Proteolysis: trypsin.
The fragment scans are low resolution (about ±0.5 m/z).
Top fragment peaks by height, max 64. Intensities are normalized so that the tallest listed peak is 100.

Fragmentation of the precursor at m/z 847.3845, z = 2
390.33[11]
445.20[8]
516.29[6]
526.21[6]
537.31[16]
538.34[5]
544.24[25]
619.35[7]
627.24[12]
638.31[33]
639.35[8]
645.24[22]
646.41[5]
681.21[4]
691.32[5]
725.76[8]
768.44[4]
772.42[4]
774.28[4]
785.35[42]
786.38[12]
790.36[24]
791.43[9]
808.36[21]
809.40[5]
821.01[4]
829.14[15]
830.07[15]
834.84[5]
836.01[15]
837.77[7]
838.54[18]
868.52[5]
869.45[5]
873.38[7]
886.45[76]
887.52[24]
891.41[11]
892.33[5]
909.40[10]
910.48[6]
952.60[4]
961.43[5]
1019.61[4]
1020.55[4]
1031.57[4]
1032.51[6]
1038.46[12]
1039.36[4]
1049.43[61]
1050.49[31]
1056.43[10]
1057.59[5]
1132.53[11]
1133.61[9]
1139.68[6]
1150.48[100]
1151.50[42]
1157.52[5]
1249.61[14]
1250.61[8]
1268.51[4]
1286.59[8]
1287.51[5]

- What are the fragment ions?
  {"390.33": "y3", "445.20": "b4", "526.21": "b5-18", "537.31": "y4", "538.34": "y4 M+1", "544.24": "b5", "627.24": "b6-18", "638.31": "y5", "639.35": "y5 M+1", "645.24": "b6", "646.41": "b6 M+1", "768.44": "y6-17", "785.35": "y6", "786.38": "y6 M+1", "790.36": "b7-18", "791.43": "b7-18 M+1", "808.36": "b7", "809.40": "b7 M+1", "838.54": "p-18(2+)", "868.52": "y7-18", "869.45": "y7-17", "886.45": "y7", "887.52": "y7 M+1", "891.41": "b8-18", "892.33": "b8-18 M+1", "909.40": "b8", "910.48": "b8 M+1", "1031.57": "y8-18", "1032.51": "y8-17", "1038.46": "b9-18", "1039.36": "b9-18 M+1", "1049.43": "y8", "1050.49": "y8 M+1", "1056.43": "b9", "1057.59": "b9 M+1", "1132.53": "y9-18", "1133.61": "y9-18 M+1", "1150.48": "y9", "1151.50": "y9 M+1", "1157.52": "b10", "1249.61": "y10", "1250.61": "y10 M+1", "1286.59": "b11-18", "1287.51": "b11-18 M+1"}

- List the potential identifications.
  ADEEVTYTFTFNEK
Chance of being right: 0.99

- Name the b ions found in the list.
  b4, b5, b6, b7, b8, b9 and b10.

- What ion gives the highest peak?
  What appears at m/z 1150.48 is y9, namely the last 9 residues (TYTFTFNEK), charge 1+.